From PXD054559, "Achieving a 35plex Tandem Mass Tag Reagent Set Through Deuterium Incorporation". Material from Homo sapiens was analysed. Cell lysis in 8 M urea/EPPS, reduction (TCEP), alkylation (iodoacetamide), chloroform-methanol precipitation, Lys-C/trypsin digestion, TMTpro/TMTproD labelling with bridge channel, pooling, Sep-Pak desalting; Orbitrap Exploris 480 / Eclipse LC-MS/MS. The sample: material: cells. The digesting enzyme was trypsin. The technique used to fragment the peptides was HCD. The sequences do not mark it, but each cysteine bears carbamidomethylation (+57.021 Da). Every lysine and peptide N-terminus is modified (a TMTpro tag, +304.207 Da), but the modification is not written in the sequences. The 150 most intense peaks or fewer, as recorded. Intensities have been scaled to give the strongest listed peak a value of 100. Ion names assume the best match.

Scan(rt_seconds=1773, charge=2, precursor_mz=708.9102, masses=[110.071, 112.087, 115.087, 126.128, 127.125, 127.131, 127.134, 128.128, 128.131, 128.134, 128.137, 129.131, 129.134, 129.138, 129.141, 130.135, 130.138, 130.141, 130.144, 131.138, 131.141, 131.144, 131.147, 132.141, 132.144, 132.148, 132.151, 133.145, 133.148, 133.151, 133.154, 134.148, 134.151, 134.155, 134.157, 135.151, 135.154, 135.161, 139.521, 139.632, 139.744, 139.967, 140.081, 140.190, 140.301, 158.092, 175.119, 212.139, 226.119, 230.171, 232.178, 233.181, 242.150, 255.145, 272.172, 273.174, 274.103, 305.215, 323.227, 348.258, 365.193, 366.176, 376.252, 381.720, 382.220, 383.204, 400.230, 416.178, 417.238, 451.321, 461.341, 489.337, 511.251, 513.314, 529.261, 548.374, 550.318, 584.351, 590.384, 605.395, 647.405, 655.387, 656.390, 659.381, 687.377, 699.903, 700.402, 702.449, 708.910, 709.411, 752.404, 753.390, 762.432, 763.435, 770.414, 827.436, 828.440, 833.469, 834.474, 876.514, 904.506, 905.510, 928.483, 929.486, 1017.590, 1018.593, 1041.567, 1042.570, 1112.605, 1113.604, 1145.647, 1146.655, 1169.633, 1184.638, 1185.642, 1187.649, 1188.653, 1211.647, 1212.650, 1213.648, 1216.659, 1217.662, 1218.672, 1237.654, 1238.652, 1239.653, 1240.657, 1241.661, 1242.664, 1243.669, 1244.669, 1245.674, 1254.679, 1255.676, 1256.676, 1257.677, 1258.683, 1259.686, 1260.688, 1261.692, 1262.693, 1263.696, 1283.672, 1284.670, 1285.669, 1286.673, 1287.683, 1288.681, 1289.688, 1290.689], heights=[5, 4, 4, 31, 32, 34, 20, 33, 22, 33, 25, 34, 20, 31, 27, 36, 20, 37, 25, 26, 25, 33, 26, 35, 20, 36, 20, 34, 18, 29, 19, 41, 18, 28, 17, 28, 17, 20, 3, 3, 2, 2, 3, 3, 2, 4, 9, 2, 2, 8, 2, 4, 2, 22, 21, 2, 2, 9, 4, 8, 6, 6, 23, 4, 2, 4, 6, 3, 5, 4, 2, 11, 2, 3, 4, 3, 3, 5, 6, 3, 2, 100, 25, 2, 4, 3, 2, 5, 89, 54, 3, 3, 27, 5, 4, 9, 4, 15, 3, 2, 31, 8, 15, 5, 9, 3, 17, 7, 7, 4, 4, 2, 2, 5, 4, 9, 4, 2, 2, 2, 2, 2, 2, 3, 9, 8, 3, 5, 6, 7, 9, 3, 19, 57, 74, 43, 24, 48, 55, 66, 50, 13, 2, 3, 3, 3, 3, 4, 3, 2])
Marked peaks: 175.119 = y1 +R; 272.172 = y2 +P; 400.230 = y3 +Q; 513.314 = y4 +I; 584.351 = y5 +A; 655.387 = y6 +A; 770.414 = y7 +D; 827.436 = y8 +G; 928.483 = y9 +T; 1041.567 = y10 +L; 376.252 = b1 +A; 489.337 = b2 +L; 590.384 = b3 +T; 647.405 = b4 +G; 762.432 = b5 +D; 833.469 = b6 +A; 904.506 = b7 +A; 1017.590 = b8 +I; 1145.647 = b9 +Q; 158.092 = y1-NH3; 255.145 = y2-NH3; 382.220 = y3-H2O; 383.204 = y3-NH3; 752.404 = y7-H2O; 753.390 = y7-NH3; 348.258 = a1; 461.341 = a2; 876.514 = a7; 699.903 = prec-H2O 2+; 708.910 = prec 2+; 226.119 = QP internal; 242.150 = IQ internal; 274.103 = TGD internal; 112.087 = Imm-R-NH3; 305.215 = tag ion; 126.128 = reporter; 127.125 = reporter; 127.131 = reporter; 127.134 = reporter; 128.128 = reporter; 128.131 = reporter; 128.134 = reporter; 128.137 = reporter; 129.131 = reporter; 129.134 = reporter; 129.138 = reporter; 129.141 = reporter; 130.135 = reporter; 130.138 = reporter; 130.141 = reporter; 130.144 = reporter; 131.138 = reporter; 131.141 = reporter; 131.144 = reporter; 131.147 = reporter; 132.141 = reporter; 132.144 = reporter; 132.148 = reporter; 132.151 = reporter; 133.145 = reporter; 133.148 = reporter; 133.151 = reporter; 133.154 = reporter; 134.148 = reporter; 134.151 = reporter; 134.155 = reporter; 134.157 = reporter; 135.151 = reporter; 135.154 = reporter; 135.161 = reporter; 273.174 = y2 13C; 656.390 = y6 13C; 700.402 = prec-H2O 2+ 13C; 709.411 = prec 2+ 13C; 763.435 = b5 13C; 828.440 = y8 13C; 834.474 = b6 13C; 905.510 = b7 13C; 929.486 = y9 13C; 1018.593 = b8 13C; 1042.570 = y10 13C; 1146.655 = b9 13C
Putative peptide: ALTGDAAIQPR - 99%
Elemental formula: C55[13C]7H106N16[15N]2O19
Theoretical neutral mass: 1415.8057 Da
Mass error: +0.1 ppm
Share of listed intensity explained: 70%
Bond coverage: 10 of 10
From protein: Putative GTP-binding protein 6 (GTPBP6, O43824)
Location: 313-323
Observed mass: 1415.806 Da
Stretches of unproven order: none